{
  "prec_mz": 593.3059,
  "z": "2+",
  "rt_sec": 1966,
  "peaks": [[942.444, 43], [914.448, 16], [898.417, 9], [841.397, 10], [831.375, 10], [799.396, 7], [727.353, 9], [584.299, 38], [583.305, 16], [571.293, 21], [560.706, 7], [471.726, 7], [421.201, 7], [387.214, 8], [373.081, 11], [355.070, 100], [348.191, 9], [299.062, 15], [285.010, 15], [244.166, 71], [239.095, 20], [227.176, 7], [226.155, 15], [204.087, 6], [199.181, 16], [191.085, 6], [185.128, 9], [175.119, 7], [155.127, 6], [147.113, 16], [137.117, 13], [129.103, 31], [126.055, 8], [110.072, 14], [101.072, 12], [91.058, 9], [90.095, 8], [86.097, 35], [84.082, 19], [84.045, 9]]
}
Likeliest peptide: (+26.02)-FGRPNENTPK 70%; alternatively anything else 30%
Precursor neutral mass: 1184.597 Da
Assigned peaks:
y1 147.113
y2 244.166
y7 799.396
b3 387.214
b6 727.353
b7 841.397
b7(2+) 421.201
b8 942.444
b8(2+) 471.726
y1-H2O 129.103
y2-H2O 226.155
a8 914.448
p-H2O(2+) 584.299
Imm-E-H2O 84.045
Imm-K-NH3 84.082

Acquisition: The sample is from Drosophila melanogaster. Recorded for this sample: strain: S2R+; material: cells; silac mix: Hakai knockdown (heavy) vs lacZ control knockdown (light), forward. Digestion protease: trypsin. Acquisition: HCD on Q Exactive Plus.